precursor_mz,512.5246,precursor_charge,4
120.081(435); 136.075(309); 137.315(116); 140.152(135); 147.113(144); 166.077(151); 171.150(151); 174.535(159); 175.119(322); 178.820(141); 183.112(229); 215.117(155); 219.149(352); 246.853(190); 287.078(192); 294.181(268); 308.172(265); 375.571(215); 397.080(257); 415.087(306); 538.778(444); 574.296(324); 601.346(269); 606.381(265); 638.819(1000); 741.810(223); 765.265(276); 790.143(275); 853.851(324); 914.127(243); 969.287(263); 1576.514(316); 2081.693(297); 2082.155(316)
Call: HLRQEEVPSAEAVLGHFK
Estimated confidence: 90%
PTMs: none
Elemental formula: C91H143N27O27
Theoretical neutral mass: 2046.0647 Da
Precursor mass error: +2.3 ppm
Explained intensity: 34%
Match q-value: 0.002
Fragment assignments: 120.081: immonium F; 147.113: y1; 294.181: y2; 308.172: int LGH; 538.778: b9++; 574.296: b10++; 601.346: y5; 638.819: b11++

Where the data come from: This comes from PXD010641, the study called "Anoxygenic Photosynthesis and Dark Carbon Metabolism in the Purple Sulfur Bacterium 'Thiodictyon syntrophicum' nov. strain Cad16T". Material from Candidatus Thiodictyon syntrophicum str. Cad16 was analysed. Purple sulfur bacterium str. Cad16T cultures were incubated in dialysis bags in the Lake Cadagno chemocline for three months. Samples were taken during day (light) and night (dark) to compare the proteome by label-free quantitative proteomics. Sample details: strain: Cad16T; genome: GCA_002813775.1; material: cells from in situ dialysis bag culture; medium: autotrophic Pfennig's medium II; setting: Lake Cadagno chemocline, in situ. Digestion: trypsin. Spectra from Q Exactive, fragmentation method HCD.